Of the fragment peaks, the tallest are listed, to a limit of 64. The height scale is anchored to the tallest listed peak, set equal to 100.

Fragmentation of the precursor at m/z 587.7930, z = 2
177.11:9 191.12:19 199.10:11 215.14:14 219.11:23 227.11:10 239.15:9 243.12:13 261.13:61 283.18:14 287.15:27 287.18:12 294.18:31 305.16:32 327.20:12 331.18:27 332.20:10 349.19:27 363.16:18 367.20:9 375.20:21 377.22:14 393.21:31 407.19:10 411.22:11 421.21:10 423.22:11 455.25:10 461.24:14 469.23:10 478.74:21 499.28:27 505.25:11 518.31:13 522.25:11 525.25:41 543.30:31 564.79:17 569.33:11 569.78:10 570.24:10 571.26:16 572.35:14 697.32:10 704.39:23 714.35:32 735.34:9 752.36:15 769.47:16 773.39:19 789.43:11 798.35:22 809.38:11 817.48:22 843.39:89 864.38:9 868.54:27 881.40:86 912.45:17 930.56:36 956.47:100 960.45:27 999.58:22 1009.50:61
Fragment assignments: {"191.12": "a2", "219.11": "b2", "294.18": "y2", "332.20": "b3", "421.21": "internal YEK", "423.22": "y3", "461.24": "b4", "478.74": "y7(2+)", "505.25": "b8(2+)", "697.32": "y5-17", "714.35": "y5", "735.34": "b6-17", "752.36": "b6", "843.39": "y6", "864.38": "b7-17", "881.40": "b7", "956.47": "y7", "1009.50": "b8"}
Top candidate: FAIEQYEKF, high, 99%
Formula: C57H79N11O16
Calculated monoisotopic mass: 1173.5706 Da
Matched intensity: 39%
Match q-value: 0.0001
Protein: Fanconi anemia group I protein (FANCI, Q9NVI1)

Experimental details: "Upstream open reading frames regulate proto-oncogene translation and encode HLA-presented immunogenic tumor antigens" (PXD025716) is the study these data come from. Sample source (organism): Homo sapiens. Sample conditions: material: CD34-enriched hematopoietic progenitor cells from mobilized blood; clinical group: benign (no hematological malignancy); extract: HLA class I peptides (W6/32 immunoaffinity); method: nano-LC-MS/MS, Orbitrap Fusion Lumos, CID, positive. These are peptides measured without any protease digest. The spectra were recorded with CID fragmentation.